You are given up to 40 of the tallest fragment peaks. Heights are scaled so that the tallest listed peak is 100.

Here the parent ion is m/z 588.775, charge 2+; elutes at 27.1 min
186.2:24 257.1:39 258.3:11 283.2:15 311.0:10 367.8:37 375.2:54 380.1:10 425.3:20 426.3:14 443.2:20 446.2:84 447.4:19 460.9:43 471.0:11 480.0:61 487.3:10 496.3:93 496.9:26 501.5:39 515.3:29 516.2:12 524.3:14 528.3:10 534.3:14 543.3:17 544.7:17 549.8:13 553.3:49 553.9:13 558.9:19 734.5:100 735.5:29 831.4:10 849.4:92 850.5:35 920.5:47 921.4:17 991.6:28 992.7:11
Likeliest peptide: ANAADC[Carbamidomethyl]KARAE
Reliability: confident, 99%
Monoisotopic mass: 1175.5353 Da | Share of listed intensity explained: 78% | Backbone bonds with an ion: 9 of 10 | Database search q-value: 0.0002 | Taxon: Schizosaccharomyces pombe | Neutral mass: 1175.535 Da | Residues whose order the peaks leave open: C6-K7
Peaks accounted for: 186.2 -> b2, 257.1 -> b3, 311.0 -> b4-NH3, 367.8 -> y6 2+, 375.2 -> y3, 425.3 -> b5-H2O or y7 2+, 443.2 -> b5, 446.2 -> y4, 447.4 -> y4 iso1, 460.9 -> y8 2+, 480.0 -> b9 2+, 496.3 -> y9 2+, 515.3 -> b10 2+, 553.3 -> y10 2+, 734.5 -> y6, 735.5 -> y6 iso1, 831.4 -> y7-H2O, 849.4 -> y7, 850.5 -> y7 iso1, 920.5 -> y8, 921.4 -> y8 iso1, 991.6 -> y9, 992.7 -> y9 iso1

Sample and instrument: Sample organism: Schizosaccharomyces pombe OY26. Experimental condition: strain: oy26; material: whole cell lysate; extract: in-gel digest with GluC. Protein digestion was performed with Glu-C. Spectra were recorded on LTQ Orbitrap Elite using CID fragmentation. Fragment tolerance: 0.5 m/z.